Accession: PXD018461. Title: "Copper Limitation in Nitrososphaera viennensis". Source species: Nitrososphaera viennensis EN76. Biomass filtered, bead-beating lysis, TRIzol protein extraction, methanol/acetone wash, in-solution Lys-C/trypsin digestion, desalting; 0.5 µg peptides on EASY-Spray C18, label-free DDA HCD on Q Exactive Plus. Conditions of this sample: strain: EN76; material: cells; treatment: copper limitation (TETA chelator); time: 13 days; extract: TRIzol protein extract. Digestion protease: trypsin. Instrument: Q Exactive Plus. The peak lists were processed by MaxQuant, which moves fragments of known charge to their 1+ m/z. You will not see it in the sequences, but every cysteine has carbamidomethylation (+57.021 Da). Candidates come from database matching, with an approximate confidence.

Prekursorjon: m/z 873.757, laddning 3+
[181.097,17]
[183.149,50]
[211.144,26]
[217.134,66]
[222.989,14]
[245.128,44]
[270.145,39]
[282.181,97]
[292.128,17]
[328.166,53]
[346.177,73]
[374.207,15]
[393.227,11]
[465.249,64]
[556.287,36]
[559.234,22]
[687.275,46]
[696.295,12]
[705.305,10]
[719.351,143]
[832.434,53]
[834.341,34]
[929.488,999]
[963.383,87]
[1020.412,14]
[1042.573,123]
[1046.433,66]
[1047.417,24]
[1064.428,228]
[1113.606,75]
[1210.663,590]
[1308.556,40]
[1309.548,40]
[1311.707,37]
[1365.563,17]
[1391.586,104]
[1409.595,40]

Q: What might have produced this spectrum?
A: YQEEHFETPFTPALPLYYAFR
Chance of being right: 99%
Alternatives: n/a

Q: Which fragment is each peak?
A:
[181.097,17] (n/a)
[183.149,50] (LP-CO internal)
[211.144,26] (LP internal)
[217.134,66] (PF-CO internal)
[222.989,14] (n/a)
[245.128,44] (PF internal)
[270.145,39] (TPA internal)
[282.181,97] (PAL internal)
[292.128,17] (b2+)
[328.166,53] (TPF-H2O internal)
[346.177,73] (TPF internal)
[374.207,15] (PLY internal)
[393.227,11] (y3+)
[465.249,64] (y7++)
[556.287,36] (y4+)
[559.234,22] (n/a)
[687.275,46] (b5+)
[696.295,12] (b11-H2O++)
[705.305,10] (b11++)
[719.351,143] (y5+)
[832.434,53] (y6+)
[834.341,34] (b6+)
[929.488,999] (y7+)
[963.383,87] (b7+)
[1020.412,14] (n/a)
[1042.573,123] (y8+)
[1046.433,66] (b8-H2O+)
[1047.417,24] (n/a)
[1064.428,228] (b8+)
[1113.606,75] (y9+)
[1210.663,590] (y10+)
[1308.556,40] (b10+)
[1309.548,40] (b10+ M+1)
[1311.707,37] (y11+)
[1365.563,17] (n/a)
[1391.586,104] (b11-H2O+)
[1409.595,40] (b11+)

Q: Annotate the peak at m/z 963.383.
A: You are looking at b7+ at m/z 963.383, which corresponds to the first 7 residues (YQEEHFE), charge 1+.